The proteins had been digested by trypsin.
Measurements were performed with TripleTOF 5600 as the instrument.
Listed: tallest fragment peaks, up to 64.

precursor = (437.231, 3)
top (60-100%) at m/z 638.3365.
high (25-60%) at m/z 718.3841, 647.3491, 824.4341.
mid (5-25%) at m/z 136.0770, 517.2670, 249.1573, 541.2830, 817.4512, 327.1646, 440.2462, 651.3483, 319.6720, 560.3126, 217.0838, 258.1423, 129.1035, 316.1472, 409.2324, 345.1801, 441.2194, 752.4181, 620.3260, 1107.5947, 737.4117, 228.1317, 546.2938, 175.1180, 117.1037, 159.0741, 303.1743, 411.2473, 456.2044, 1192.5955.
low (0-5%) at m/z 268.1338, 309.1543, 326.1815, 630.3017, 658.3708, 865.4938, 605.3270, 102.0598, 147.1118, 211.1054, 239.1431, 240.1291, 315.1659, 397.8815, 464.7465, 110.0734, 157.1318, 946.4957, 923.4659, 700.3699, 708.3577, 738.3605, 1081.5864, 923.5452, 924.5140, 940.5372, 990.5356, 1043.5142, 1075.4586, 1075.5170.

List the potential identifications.
- YLSEVASGEAKR, 99%

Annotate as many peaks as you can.
136.0770	imm(Y)
175.1180	y1
249.1573	a2
258.1423	int VAS
315.1659	y6-H2O²⁺
345.1801	y10³⁺
409.2324	y8²⁺
464.7465	y9-H2O²⁺
517.2670	y10²⁺
560.3126	y5
647.3491	y6
700.3699	y7-H2O
718.3841	y7
817.4512	y8
946.4957	y9